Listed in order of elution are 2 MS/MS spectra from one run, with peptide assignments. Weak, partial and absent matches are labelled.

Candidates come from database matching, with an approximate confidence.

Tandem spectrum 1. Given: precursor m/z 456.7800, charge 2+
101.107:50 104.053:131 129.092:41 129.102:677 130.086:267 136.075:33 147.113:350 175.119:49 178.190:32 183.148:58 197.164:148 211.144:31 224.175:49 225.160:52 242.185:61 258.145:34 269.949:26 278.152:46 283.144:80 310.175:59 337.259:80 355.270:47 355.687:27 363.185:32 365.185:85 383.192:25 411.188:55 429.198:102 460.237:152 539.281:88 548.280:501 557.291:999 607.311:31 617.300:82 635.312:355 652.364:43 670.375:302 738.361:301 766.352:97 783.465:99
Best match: no confident match
Several fragments fit a peptide of similar m/z: KLLPPSEK/2 at m/z 456.28, with 147.113 = y1; 242.185 = b2; 355.270 = b3; 363.185 = y3; 460.237 = y4; 557.291 = y5; 670.375 = y6; 783.465 = y7

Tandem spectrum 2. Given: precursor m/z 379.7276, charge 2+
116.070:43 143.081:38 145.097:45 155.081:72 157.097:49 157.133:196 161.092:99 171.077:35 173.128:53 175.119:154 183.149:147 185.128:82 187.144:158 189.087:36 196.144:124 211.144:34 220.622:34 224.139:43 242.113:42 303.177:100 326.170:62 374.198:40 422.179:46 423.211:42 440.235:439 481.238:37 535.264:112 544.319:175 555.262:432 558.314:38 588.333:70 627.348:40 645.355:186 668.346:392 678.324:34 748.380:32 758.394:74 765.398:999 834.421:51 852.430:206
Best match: unassigned

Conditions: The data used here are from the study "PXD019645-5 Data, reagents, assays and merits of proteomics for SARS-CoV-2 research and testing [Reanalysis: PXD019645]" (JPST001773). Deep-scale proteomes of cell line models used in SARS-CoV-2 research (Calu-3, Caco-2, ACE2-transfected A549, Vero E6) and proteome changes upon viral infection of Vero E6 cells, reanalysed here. The protease here was trypsin. Which instrument? Orbitrap Fusion Lumos.